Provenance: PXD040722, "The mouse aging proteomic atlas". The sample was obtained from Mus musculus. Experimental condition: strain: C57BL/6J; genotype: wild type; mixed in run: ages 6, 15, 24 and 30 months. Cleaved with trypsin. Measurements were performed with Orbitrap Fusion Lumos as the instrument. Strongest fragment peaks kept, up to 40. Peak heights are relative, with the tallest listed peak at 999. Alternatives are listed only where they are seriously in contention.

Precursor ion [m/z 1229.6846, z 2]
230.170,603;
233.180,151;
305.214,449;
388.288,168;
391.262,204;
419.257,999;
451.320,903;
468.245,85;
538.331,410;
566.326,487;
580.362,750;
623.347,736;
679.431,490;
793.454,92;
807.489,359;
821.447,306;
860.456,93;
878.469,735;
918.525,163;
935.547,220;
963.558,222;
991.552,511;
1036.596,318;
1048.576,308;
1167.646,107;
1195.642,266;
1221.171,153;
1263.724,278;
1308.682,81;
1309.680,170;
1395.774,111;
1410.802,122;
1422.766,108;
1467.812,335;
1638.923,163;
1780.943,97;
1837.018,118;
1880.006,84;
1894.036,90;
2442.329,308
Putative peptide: [+304.2071]-NFGPTGIGFGGLTQQVEK[+304.2071], 99%
Mods: a TMTpro tag on the N-terminus and a TMTpro tag on K18
Molecular formula: C99[13C]14H178N24[15N]4O32
Explained intensity: 82%
Source protein: Cysteine and glycine-rich protein 3 (Csrp3, P50462)
Location: 175-192
Observed mass: 2457.355 Da
Residues whose order the peaks leave open: P4-T5
Labelled peaks: 419.26 is b1, 451.32 is y1, 580.36 is y2, 623.35 is b3, 878.47 is b6, 991.55 is b7, 679.43 is y3, 566.33 is b2, 305.21 is cleaved tag, 538.33 is a2, 807.49 is y4, 1467.81 is y11, 1036.60 is y6, 1048.58 is b8, 821.45 is b5, 1263.72 is y9, 1195.64 is b9, 963.56 is a7, 935.55 is y5, 391.26 is a1, 1309.68 is b11, 1221.17 is precursor-17(2+), 1410.80 is y10, 1422.77 is b12, 1167.65 is a9, 860.46 is b6-18, 793.45 is a5